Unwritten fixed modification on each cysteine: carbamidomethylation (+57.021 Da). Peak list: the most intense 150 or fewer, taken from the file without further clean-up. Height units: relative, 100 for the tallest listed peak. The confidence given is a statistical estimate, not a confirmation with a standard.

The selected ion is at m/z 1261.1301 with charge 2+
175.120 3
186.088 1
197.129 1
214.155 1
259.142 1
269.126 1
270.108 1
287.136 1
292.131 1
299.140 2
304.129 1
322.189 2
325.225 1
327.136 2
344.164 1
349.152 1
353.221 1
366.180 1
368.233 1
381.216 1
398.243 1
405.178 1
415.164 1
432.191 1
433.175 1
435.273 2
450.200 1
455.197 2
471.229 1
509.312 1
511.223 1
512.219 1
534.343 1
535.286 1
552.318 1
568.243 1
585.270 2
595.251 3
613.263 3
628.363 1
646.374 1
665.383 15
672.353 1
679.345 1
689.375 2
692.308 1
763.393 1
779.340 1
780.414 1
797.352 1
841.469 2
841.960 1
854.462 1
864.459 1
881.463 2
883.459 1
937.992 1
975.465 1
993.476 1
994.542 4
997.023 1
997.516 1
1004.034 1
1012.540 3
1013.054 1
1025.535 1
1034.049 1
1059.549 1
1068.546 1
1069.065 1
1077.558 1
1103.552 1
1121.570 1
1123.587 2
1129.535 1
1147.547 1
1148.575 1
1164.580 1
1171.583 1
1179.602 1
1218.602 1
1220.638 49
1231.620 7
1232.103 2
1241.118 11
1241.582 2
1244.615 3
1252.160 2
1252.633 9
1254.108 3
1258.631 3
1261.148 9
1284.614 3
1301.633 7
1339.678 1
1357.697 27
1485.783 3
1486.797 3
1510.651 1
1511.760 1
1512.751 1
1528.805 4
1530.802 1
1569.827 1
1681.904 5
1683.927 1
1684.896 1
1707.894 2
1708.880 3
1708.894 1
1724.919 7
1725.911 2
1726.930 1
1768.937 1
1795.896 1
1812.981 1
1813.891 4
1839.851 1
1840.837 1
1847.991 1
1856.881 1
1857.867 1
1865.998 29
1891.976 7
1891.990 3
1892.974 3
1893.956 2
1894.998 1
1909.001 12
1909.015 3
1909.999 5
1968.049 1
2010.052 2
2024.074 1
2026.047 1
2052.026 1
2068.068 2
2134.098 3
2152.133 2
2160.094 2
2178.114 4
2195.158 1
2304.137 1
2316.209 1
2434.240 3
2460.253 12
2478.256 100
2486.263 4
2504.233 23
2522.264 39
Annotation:
m/z 175.120: y1 +R
m/z 322.189: y2 +F
m/z 435.273: y3 +I
m/z 534.343: y4 +V
m/z 665.383: y5 +M
m/z 780.414: y6 +D
m/z 881.463: y7 +T
m/z 994.542: y8 +L
m/z 1123.587: y9 +E
m/z 1220.638: y10 +P
m/z 1357.697: y11 +H
m/z 679.345: y11++
m/z 1528.805: y12 +K(carb)
m/z 1724.919: y14 +PV
m/z 1909.001: y16 +PS
m/z 2010.052: y17 +T
m/z 1034.049: y18++ +G
m/z 2195.158: y19 +Q
m/z 1179.602: y20++ +Y
m/z 327.136: b2 +YY
m/z 455.197: b3 +Q
m/z 512.219: b4 +G
m/z 613.263: b5 +T
m/z 797.352: b7 +PS
m/z 993.476: b9 +PV
m/z 1164.580: b10 +K(carb)
m/z 1301.633: b11 +H
m/z 1856.881: b16
m/z 1339.678: y11-H2O
m/z 1511.760: y12-NH3
m/z 1707.894: y14-NH3
m/z 1891.976: y16-NH3
m/z 997.023: y17-NH3++
m/z 1025.535: y18-NH3++
m/z 2178.114: y19-NH3
m/z 595.251: b5-H2O
m/z 692.308: b6-H2O
m/z 779.340: b7-H2O
m/z 975.465: b9-H2O
m/z 1147.547: b10-NH3
m/z 1284.614: b11-NH3
m/z 1839.851: b16-NH3
m/z 299.140: a2
m/z 585.270: a5
m/z 1252.633: precursor-NH3++
m/z 269.126: int(QGT-H2O)
m/z 287.136: int(QGT)
m/z 349.152: int(YQG)
m/z 368.233: int(PVK(carb))
m/z 381.216: int(PSPV)
m/z 450.200: int(YQGT)
m/z 552.318: int(PSPVK(carb))
m/z 689.375: int(PSPVK(carb)H)
m/z 997.516: y17-NH3++ iso1
m/z 1512.751: y12-NH3 iso1
m/z 1708.894: y14-NH3 iso1
m/z 1725.911: y14 iso1
m/z 1892.974: y16-NH3 iso1
m/z 1909.999: y16 iso1
Suggested sequence: YYQGTPSPVK(carb)HPELTDMVIFR (confidence 90%)
Mods: carbamylation on K10
Precursor error: -0.6 ppm
Intensity explained: 39%
Bonds covered: 18 of 20
Precursor neutral mass: 2520.246 Da

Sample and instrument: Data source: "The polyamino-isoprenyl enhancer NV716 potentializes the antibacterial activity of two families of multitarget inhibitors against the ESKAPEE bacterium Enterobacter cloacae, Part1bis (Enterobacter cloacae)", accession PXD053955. Sample species: Enterobacter cloacae. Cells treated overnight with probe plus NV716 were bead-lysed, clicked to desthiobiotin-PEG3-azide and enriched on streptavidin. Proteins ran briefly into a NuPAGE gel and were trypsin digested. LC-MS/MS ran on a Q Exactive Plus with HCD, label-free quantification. Conditions of this sample: strain: ATCC 23355; material: cell lysate; extract: streptavidin enrichment of click-labelled proteins. Protein digestion was performed with trypsin. Instrument of acquisition: Q Exactive Plus. Multiply charged fragments may be listed at their singly charged m/z, since the data were charge-deconvoluted.